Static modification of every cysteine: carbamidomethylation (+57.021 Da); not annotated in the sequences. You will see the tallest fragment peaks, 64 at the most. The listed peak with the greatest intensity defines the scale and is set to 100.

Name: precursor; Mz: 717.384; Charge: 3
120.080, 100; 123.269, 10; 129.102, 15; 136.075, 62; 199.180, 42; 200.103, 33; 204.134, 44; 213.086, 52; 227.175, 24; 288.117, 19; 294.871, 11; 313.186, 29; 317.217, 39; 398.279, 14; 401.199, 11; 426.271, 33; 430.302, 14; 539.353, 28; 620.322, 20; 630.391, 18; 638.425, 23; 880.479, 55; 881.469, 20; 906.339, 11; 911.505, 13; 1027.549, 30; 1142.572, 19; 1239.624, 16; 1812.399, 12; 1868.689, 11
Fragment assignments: y2 +GK at 204.134; y3 +L at 317.217; y4 +I at 430.302; y6 +EA at 630.391; y8 +YS at 880.479; y9 +F at 1027.549; y10 +D at 1142.572; y11 +P at 1239.624; y11²⁺ at 620.322; b2 +LI at 227.175; b4 +AQ at 426.271; b5 +I at 539.353; b6 +V at 638.425; b9 +ASD at 911.505; y1-H2O at 129.102; a2 at 199.180; a4 at 398.279; internal AQ at 200.103; internal DP at 213.086; internal SEA at 288.117; internal IAQ at 313.186; internal SEAI at 401.199; imm F at 120.080; imm Y at 136.075
What it could be: {"LIAQIVASDPDFYSEAILGK": "firm, 99%"}
Explained intensity: 91% | From protein: Ubiquitin thioesterase OTU1 (YOD1, Q5VVQ6) | Species: Homo sapiens | Order not shown by the fragments: A3-Q4, A7-D9, Y13-S14, E15-A16, G19-K20

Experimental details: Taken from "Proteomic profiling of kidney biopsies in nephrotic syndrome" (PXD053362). organism=Homo sapiens. Conditions of this sample: material: laser-microdissected kidney biopsy tissue (FFPE); clinical group: idiopathic nephrotic syndrome. Digested with trypsin. For these measurements the instrument was Orbitrap Exploris 480 and fragmentation was done by HCD.